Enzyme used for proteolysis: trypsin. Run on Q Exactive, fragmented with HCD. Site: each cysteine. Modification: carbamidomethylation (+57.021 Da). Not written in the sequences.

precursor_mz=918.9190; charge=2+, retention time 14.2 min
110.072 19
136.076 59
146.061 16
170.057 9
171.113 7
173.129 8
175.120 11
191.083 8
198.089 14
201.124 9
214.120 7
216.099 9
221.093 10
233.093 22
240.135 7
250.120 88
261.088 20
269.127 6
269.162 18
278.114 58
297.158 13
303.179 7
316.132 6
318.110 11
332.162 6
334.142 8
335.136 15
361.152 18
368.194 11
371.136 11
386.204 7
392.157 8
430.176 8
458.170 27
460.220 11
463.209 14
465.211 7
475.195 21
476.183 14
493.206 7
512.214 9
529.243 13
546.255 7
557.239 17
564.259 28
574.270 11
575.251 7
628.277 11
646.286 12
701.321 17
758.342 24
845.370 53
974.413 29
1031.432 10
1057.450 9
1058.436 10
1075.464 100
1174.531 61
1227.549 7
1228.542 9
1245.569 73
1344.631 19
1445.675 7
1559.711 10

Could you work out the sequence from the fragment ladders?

The 2+ precursor ion, m/z 918.9190, has neutral mass 1835.823 Da.

y ladder as read from the C-terminus, with water plus a proton (19.018) as the base:
y1 175.120: +156.102 = R
y2 303.179: +128.059 = Q
y3 463.209: +160.030 = C(+57.02)
y4 564.259: +101.050 = T
y5 701.321: +137.062 = H
y6 758.342: +57.021 = G
y7 845.370: +87.028 = S
y8 974.413: +129.043 = E
y9 1075.464: +101.051 = T
y10 1174.531: +99.067 = V
y11 1245.569: +71.038 = A
y12 1344.631: +99.062 = V
y13 1445.675: +101.044 = T
From the last y ion to the whole peptide (MH+): 391.16 = a stretch of undetermined residues

b series, N-terminal end first, starting from the mass of a proton (1.007):
b2 278.114: +277.107 = maybe N + Y; order not shown
b3 335.136: +57.022 = G
b4 392.157: +57.021 = G
b5 493.206: +101.049 = T

Combined: [277.107 Da]GGTVAVTESGHTCQR. These steps give only the mass of each gap.

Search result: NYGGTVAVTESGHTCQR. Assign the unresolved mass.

277.107: NY, 277.106 by calculation
Peptide mass: 1835.822 Da (calculated).

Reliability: secure
Identified fragments: 175.120 [y1] | 303.179 [y2] | 463.209 [y3] | 564.259 [y4] | 701.321 [y5] | 758.342 [y6] | 845.370 [y7] | 974.413 [y8] | 1075.464 [y9] | 1174.531 [y10] | 1245.569 [y11] | 1344.631 [y12] | 1445.675 [y13] | 278.114 [b2] | 335.136 [b3] | 392.157 [b4] | 493.206 [b5] | 1057.450 [y9-18] | 1058.436 [y9-17] | 1227.549 [y11-18] | 1228.542 [y11-17] | 261.088 [b2-17] | 318.110 [b3-17] | 475.195 [b5-18] | 476.183 [b5-17] | 574.270 [b6-18] | 575.251 [b6-17] | 646.286 [b7-17] | 250.120 [a2] | 465.211 [a5] | 171.113 [internal-VA] | 173.129 [internal-TV-28] | 198.089 [internal-GGT-18] | 201.124 [internal-TV] | 216.099 [internal-GGT] | 221.093 [internal-YG] | 110.072 [imm H] | 136.076 [imm Y]